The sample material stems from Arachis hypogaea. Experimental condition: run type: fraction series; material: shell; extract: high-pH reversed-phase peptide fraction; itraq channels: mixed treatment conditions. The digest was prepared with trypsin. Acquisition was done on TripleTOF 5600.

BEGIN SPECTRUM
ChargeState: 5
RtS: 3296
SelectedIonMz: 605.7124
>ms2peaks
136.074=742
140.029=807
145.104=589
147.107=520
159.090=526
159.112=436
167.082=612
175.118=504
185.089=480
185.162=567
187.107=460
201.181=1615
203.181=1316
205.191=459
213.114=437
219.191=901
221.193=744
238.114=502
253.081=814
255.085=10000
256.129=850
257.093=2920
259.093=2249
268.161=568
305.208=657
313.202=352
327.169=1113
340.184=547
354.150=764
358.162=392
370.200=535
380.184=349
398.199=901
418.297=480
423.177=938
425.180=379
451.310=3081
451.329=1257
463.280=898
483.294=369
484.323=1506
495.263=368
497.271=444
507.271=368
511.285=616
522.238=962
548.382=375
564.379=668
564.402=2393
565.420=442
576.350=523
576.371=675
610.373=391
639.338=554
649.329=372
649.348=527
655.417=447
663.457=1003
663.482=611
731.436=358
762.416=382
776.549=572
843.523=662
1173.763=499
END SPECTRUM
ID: (itraq8)-LEGDSATIQVYEETAGLMVNDPVLR
Posterior probability: 60%
Precursor neutral mass: 3023.526 Da
Interpreted peaks:
484.323 y4
136.074 imm Y
576.371 a3
175.118 y1
418.297 b1